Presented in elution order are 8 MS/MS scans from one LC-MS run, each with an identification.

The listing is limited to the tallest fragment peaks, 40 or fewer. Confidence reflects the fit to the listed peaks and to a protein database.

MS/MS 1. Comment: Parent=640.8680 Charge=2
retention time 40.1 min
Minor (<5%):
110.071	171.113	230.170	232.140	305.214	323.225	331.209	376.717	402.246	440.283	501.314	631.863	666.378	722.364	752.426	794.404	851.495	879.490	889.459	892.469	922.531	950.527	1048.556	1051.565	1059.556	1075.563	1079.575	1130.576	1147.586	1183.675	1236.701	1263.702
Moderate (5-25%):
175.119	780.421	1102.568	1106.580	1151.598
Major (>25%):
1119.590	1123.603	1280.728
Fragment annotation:
- y1, 175.119
- y2, 232.140
- y3, 331.209
- y4, 402.246
- y5, 501.314
- b3, 666.378
- b4, 780.421
- b5, 879.490
- b6, 950.527
- a4, 752.426
- a5, 851.495
- a6, 922.531
- p-H2O++, 631.863
- p, 1280.728
- whole tag, 305.214
Leading candidate: [TMTpro]-PTYNVAVGR [0.90]

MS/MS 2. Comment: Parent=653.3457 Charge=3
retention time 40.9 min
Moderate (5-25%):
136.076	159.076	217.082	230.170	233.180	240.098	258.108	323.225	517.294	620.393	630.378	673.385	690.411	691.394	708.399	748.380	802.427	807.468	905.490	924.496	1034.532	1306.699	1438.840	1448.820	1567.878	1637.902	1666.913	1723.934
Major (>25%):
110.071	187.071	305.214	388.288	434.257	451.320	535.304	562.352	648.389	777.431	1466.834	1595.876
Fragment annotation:
- y6, 924.496
- b1, 434.257
- b2, 535.304
- b3, 648.389
- b4, 777.431
- b5, 905.490
- b6, 1034.532
- b7, 1466.834
- b8, 1595.876
- b9, 1666.913
- b10, 1723.934
- y2-H2O, 217.082
- b2-H2O, 517.294
- b3-H2O, 630.378
- b7-H2O, 1448.820
- a3, 620.393
- a7, 1438.840
- a8, 1567.878
- GE-CO internal, 159.076
- GE internal, 187.071
- EQ-H2O internal, 240.098
- EQ internal, 258.108
- EK[TMTpro] internal, 562.352
- EK[TMTpro]Q[Deamidated]-H2O internal, 673.385
- QEK[TMTpro] internal, 690.411
- EK[TMTpro]Q[Deamidated] internal, 691.394
- whole tag, 305.214
Leading candidate: [TMTpro]-ETIEQEK[TMTpro]Q[Deamidated]AGES [0.98]

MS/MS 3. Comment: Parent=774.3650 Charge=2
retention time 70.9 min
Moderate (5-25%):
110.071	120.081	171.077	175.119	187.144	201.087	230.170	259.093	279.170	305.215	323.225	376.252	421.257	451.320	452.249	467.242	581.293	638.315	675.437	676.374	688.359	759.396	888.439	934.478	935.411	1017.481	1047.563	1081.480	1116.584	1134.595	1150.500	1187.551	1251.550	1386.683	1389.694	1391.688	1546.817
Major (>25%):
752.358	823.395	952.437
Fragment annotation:
- y2, 279.170
- b1, 452.249
- b2, 581.293
- b3, 638.315
- b4, 752.358
- b5, 823.395
- b6, 952.437
- b7, 1081.480
- b4-CH4SO, 688.359
- b5-CH4SO, 759.396
- b6-CH4SO, 888.439
- b6-NH3, 935.411
- b7-CH4SO, 1017.481
- b8-H2O, 1150.500
- b9-H2O, 1251.550
- AE internal, 201.087
- EE internal, 259.093
- imm. F, 120.081
- whole tag, 305.215
Leading candidate: [TMTpro]-M[Oxidation]EGNAEESTLF [0.99]

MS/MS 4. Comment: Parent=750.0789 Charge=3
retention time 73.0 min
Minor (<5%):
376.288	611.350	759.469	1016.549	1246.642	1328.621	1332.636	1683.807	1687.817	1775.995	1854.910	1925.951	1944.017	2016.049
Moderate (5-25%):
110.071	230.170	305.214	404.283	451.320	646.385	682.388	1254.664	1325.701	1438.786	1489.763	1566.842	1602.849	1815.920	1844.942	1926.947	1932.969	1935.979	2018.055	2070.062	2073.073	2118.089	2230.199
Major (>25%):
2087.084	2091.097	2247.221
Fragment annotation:
- y1, 451.320
- y2, 611.350
- y3, 682.388
- y8, 1246.642
- y11, 1489.763
- y12, 1602.849
- y14, 1844.942
- b1, 404.283
- b3, 646.385
- b4, 759.469
- b9, 1254.664
- b10, 1325.701
- b11, 1438.786
- b12, 1566.842
- a1, 376.288
- whole tag, 305.214
Leading candidate: [TMTpro]-VNQIGSVTEAIQAC[Carbamidomethyl]K[TMTpro] and a sodium ion in place of a proton (+21.982 Da), position not fixed by the fragments [0.90]

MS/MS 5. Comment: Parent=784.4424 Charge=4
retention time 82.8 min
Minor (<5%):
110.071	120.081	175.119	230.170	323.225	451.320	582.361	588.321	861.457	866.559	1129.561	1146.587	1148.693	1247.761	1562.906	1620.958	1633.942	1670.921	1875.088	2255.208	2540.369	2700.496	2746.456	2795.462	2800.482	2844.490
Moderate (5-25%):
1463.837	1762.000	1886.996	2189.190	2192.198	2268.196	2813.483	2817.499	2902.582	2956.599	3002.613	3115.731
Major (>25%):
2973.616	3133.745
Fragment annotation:
- y1, 175.119
- y4, 588.321
- y9, 1146.587
- y14, 1670.921
- y16, 1886.996
- y20, 2268.196
- y21, 2700.496
- b2, 866.559
- b5, 1148.693
- b6, 1247.761
- b8, 1463.837
- b9, 1562.906
- b10, 1633.942
- b11, 1762.000
- b12, 1875.088
- y9-NH3, 1129.561
- p, 3133.745
Leading candidate: [TMTpro]-EK[TMTpro]PGQVSEVAQLISQTLEQERR picked at isotope +1 [0.99]

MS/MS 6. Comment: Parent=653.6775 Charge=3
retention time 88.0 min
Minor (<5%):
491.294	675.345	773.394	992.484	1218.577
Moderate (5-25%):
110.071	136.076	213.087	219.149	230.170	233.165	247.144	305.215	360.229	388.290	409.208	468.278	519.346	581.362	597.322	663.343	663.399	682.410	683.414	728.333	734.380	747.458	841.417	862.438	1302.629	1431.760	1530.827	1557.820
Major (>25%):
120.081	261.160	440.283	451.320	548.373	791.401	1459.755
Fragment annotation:
- y1, 451.320
- y2, 548.373
- y3, 663.399
- b2, 261.160
- b3, 360.229
- y11-H2O++, 791.401
- y12-NH3++, 841.417
- a2, 233.165
- DP internal, 213.087
- VF-CO internal, 219.149
- VF internal, 247.144
- imm. F, 120.081
- whole tag, 305.215
Leading candidate: FLVFVANFDENDPK[TMTpro] [0.85]

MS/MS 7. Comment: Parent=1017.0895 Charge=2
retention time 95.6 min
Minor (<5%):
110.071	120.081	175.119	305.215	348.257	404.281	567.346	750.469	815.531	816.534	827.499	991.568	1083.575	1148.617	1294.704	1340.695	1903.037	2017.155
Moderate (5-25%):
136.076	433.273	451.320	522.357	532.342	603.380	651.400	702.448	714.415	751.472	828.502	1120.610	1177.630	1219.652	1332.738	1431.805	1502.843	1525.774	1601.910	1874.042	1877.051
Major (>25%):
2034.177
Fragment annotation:
- y1, 175.119
- b1, 433.273
- b2, 532.342
- b3, 603.380
- b4, 702.448
- b5, 815.531
- imm. F, 120.081
- whole tag, 305.215
Leading candidate: [TMTpro]-QVAVIAGNFELGELIR [0.90]

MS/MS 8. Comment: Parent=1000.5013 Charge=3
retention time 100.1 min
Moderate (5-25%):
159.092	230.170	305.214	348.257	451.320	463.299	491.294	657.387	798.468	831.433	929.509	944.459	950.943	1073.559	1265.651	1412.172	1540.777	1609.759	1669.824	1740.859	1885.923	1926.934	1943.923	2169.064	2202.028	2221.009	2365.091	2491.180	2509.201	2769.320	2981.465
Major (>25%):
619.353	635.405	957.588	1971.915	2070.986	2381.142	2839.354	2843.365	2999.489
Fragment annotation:
- y1, 451.320
- y3, 635.405
- y4, 798.468
- y5, 929.509
- y12, 1669.824
- y13, 1740.859
- y14, 1926.934
- y16, 2169.064
- y18, 2381.142
- y19, 2509.201
- b1, 491.294
- b2, 619.353
- b4, 831.433
- b6, 1073.559
- b10, 1609.759
- b14, 1971.915
- b15, 2070.986
- b16, 2202.028
- b17, 2365.091
- y19-H2O, 2491.180
- a1, 463.299
- a14, 1943.923
- p, 2999.489
- imm. W, 159.092
- whole tag, 305.214
Leading candidate: [TMTpro]-WQPDIEWAEQFSGAVMYPSK[TMTpro] plus a sodium ion in place of a proton (+21.982 Da), site not determined [0.90]

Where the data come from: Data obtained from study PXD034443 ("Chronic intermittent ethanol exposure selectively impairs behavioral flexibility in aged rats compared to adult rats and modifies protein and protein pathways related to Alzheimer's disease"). The material is from Rattus norvegicus. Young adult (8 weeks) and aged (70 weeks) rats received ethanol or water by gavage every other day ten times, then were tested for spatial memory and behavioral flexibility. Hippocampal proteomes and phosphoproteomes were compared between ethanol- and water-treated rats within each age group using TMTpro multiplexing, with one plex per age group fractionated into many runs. The protease used was trypsin. Spectrometer: Q Exactive HF.